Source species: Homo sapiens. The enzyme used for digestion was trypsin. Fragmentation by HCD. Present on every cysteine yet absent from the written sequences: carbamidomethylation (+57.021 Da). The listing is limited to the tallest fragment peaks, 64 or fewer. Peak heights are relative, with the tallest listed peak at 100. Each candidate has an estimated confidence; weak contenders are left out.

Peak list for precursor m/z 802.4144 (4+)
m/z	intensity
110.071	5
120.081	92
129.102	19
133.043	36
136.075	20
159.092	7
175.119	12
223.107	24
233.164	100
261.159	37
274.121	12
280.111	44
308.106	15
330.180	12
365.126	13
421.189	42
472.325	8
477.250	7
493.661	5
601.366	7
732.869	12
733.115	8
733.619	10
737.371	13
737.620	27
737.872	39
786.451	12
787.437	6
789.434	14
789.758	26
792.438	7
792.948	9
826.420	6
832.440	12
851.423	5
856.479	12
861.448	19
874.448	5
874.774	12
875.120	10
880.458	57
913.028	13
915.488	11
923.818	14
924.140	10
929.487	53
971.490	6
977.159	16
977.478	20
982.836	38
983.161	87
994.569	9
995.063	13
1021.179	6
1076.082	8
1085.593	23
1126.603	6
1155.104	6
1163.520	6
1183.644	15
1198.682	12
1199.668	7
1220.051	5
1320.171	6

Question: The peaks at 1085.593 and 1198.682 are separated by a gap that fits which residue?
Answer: With a residue mass of 113.084, leucine or isoleucine (L/I) matches the gap of 113.089.

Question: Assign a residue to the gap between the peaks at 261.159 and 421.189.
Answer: The separation is 160.030, consistent with cysteine (C) with carbamidomethylation at residue mass 160.031.

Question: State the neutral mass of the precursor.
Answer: 3205.628 Da, calculated as (m/z − 1.00728) × 4.

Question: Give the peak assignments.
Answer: 233.16 -> a2, 120.08 -> imm. F, 880.46 -> y24³⁺, 929.49 -> y25³⁺, 280.11 -> int CF-CO, 421.19 -> b3, 737.87 -> y26⁴⁺ M+2, 982.84 -> y26³⁺, 261.16 -> b2, 133.04 -> imm. C(cam), 737.62 -> y26⁴⁺ M+1, 1085.59 -> y10, 136.08 -> imm. Y, 861.45 -> y23³⁺, 308.11 -> int CF, 1183.64 -> y21²⁺, 789.43 -> y21³⁺, 913.03 -> y16²⁺, 995.06 -> y17²⁺ M+1, 737.37 -> y26⁴⁺, 365.13 -> int CFG, 175.12 -> y1, 274.12 -> int LC, 786.45 -> y7, 1198.68 -> y11, 832.44 -> y22³⁺, 856.48 -> y15²⁺, 915.49 -> y8, 994.57 -> y17²⁺, 1076.08 -> y18²⁺, 472.33 -> y4, 601.37 -> y5, 792.44 -> y14²⁺, 1126.60 -> y19²⁺, 1320.17 -> y24²⁺

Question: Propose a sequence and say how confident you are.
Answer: FLCFGSEGGTYYIKEQKLGLENAEALIR (0.99)